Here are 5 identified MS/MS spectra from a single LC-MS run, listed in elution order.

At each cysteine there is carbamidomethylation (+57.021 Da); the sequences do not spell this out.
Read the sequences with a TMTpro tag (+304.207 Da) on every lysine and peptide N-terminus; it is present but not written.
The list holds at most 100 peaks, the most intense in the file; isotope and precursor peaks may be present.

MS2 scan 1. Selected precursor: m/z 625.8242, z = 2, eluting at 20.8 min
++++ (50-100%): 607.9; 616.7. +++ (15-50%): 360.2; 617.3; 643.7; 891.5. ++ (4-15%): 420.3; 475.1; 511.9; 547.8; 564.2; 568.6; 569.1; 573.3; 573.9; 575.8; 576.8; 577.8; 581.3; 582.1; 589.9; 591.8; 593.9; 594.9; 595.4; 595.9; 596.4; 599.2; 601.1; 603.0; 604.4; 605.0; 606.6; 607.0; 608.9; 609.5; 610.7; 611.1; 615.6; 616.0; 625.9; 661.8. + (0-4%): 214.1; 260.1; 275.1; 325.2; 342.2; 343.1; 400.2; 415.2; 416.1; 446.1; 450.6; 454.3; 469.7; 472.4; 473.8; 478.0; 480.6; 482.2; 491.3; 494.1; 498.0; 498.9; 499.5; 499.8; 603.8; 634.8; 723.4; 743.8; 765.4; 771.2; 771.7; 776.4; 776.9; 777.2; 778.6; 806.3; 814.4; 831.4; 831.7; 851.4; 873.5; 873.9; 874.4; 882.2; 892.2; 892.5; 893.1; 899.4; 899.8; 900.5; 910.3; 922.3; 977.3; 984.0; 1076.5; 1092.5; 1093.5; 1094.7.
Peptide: DRAEDQGR (99%)
Precursor mass error: +0.2 ppm; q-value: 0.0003; Protein: Uncharacterized protein (KY5_1369c, A0A291Q4F8); Taxon: Streptomyces formicae; Order taken from the database: R2-A3, Q6-G7
Peak annotations:
m/z 360.2: y3
m/z 420.3: b1
m/z 475.1: y4
m/z 604.4: y5
m/z 616.7: parent-H2O++
m/z 776.4: b4
m/z 831.4: y7
m/z 873.5: b5-H2O
m/z 891.5: b5
m/z 1076.5: b7

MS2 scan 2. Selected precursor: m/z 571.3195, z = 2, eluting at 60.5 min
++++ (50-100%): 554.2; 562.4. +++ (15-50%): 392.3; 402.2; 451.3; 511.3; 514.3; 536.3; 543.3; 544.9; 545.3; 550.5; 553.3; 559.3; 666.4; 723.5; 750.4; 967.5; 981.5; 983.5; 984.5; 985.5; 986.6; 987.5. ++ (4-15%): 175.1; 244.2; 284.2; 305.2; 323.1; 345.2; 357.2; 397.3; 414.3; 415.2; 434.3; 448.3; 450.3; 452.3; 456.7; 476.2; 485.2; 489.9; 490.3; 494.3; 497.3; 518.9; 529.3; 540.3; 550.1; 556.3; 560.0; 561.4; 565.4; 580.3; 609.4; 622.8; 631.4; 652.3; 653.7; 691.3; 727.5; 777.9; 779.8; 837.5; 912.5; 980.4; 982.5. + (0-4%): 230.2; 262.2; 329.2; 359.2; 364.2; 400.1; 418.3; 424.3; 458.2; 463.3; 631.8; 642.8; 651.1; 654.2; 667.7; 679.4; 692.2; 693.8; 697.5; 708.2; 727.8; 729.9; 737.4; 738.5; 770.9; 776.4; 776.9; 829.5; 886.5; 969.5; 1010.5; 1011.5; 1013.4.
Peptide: SPYAPFR (95%)
Precursor mass error: -0.7 ppm; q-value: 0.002; Protein: DNA topoisomerase 1 (topA, A0ABY3WE57); Taxon: Streptomyces formicae; Order taken from the database: P2-Y3, P5-F6
Peak annotations:
m/z 175.1: y1
m/z 305.2: y2-NH3
m/z 364.2: a1
m/z 392.3: b1
m/z 402.2: y3-NH3
m/z 490.3: y4
m/z 562.4: parent-H2O++
m/z 652.3: b3
m/z 723.5: b4
m/z 750.4: y6
m/z 967.5: b6

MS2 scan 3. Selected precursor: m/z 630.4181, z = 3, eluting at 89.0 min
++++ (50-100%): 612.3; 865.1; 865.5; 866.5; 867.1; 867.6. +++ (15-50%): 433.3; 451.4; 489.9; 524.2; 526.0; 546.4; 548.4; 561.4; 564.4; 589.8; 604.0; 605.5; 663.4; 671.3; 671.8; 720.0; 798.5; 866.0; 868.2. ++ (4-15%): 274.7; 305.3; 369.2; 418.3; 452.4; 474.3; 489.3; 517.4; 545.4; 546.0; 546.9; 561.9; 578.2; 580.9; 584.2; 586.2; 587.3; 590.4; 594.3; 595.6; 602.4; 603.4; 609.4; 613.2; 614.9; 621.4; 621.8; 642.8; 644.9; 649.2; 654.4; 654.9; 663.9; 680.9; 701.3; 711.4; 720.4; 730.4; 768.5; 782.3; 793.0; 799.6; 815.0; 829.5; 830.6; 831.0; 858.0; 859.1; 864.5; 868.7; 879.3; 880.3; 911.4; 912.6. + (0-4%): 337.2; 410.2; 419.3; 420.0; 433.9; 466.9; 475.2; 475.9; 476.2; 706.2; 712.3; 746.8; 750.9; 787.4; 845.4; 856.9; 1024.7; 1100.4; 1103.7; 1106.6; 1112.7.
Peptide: KQLLSFLK (99%)
Precursor mass error: -0.4 ppm; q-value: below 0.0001; Protein: DNA helicase RecQ (KY5_4721, A0A291QDG1); Taxon: Streptomyces formicae; Order taken from the database: none
Peak annotations:
m/z 369.2: b1++
m/z 433.3: y1-H2O or b2++
m/z 451.4: y1
m/z 452.4: y1 iso1
m/z 489.9: b3++
m/z 546.9: b4++
m/z 564.4: y2
m/z 580.9: b5-H2O++
m/z 589.8: b5++
m/z 654.4: b6-H2O++
m/z 663.4: b6++
m/z 711.4: y3
m/z 712.3: y3 iso1
m/z 720.0: b7++
m/z 798.5: y4
m/z 799.6: y4 iso1
m/z 865.5: b2
m/z 1024.7: y6

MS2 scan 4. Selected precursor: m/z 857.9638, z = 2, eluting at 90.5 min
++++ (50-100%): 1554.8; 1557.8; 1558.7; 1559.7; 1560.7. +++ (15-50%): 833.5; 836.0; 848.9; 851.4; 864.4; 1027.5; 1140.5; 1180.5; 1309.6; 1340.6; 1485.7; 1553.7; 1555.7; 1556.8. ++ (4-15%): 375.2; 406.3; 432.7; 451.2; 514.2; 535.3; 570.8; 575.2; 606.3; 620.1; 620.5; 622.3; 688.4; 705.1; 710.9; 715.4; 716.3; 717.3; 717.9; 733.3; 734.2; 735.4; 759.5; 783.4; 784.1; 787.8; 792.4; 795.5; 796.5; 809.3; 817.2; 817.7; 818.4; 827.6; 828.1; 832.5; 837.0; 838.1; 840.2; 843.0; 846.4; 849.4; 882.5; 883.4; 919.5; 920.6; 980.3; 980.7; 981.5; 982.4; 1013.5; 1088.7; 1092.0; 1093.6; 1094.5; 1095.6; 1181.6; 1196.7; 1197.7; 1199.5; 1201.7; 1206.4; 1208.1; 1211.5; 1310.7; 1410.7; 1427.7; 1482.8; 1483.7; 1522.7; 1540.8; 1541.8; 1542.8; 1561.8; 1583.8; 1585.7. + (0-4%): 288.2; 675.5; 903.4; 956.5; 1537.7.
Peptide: TESLEYLAESLR (99%)
Precursor mass error: +1.2 ppm; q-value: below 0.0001; Protein: O-methyltransferase (KY5_5252c, A0A291QEP1); Taxon: Streptomyces formicae; Order taken from the database: none
Peak annotations:
m/z 288.2: y2
m/z 375.2: y3
m/z 406.3: b1
m/z 535.3: b2
m/z 575.2: y5
m/z 622.3: b3
m/z 688.4: y6
m/z 735.4: b4
m/z 833.5: y7-H2O
m/z 846.4: b5-H2O
m/z 848.9: parent-H2O++
m/z 851.4: y7
m/z 864.4: b5
m/z 1027.5: b6
m/z 1093.6: y9
m/z 1094.5: y9 iso1
m/z 1140.5: b7
m/z 1180.5: y10
m/z 1181.6: y10 iso1
m/z 1211.5: b8
m/z 1309.6: y11
m/z 1310.7: y11 iso1
m/z 1340.6: b9
m/z 1427.7: b10
m/z 1522.7: b11-H2O
m/z 1540.8: b11
m/z 1541.8: b11 iso1

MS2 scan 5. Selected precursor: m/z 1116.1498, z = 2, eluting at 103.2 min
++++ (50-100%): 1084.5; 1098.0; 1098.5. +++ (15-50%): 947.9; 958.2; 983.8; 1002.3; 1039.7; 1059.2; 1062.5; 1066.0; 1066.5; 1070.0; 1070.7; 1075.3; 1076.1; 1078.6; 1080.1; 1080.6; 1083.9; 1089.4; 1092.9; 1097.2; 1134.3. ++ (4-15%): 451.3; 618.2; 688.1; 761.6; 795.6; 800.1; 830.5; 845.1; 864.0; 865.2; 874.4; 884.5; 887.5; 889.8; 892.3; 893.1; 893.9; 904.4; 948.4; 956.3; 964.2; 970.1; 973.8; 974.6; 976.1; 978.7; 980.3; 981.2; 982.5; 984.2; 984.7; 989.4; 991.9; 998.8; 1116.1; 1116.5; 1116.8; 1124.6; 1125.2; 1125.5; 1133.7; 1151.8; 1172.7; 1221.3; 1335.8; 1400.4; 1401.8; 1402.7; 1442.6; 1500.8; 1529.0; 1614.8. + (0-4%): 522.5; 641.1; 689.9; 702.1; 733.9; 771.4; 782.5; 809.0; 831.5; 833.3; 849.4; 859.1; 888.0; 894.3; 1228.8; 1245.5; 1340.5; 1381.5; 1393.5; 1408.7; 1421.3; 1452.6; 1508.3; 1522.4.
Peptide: IEALVGVDAYNFLAK (90%)
Precursor mass error: -0.4 ppm; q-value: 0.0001; Protein: Alanine--tRNA ligase (alaS, A0A291Q3J4); Taxon: Streptomyces formicae; Order taken from the database: I1-L4, D8-A9, F12-L13
Peak annotations:
m/z 451.3: y1
m/z 522.5: y2
m/z 782.5: y4
m/z 830.5: b5
m/z 831.5: b5 iso1
m/z 887.5: b6
m/z 1172.7: b9
m/z 1245.5: y8
m/z 1335.8: b10
m/z 1401.8: y10
m/z 1402.7: y10 iso1
m/z 1500.8: y11

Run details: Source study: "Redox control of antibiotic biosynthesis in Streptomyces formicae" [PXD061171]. The sample analysed here came from Streptomyces formicae. Biomass from SFM agar (5 days, cellophane) lysed in SDS, chloroform/methanol precipitation, trypsin digestion in SDC, TMT16plex labelling, pooled, high-pH reversed-phase fractionation, LC-MS/MS on Orbitrap Eclipse. Sample details: material: whole-cell biomass; medium: SFM agar; time: 5 days growth. The protein sample was treated with trypsin for digestion. Spectra were acquired by CID fragmentation; the instrument was Orbitrap Eclipse. Fragment tolerance: 0.5 m/z.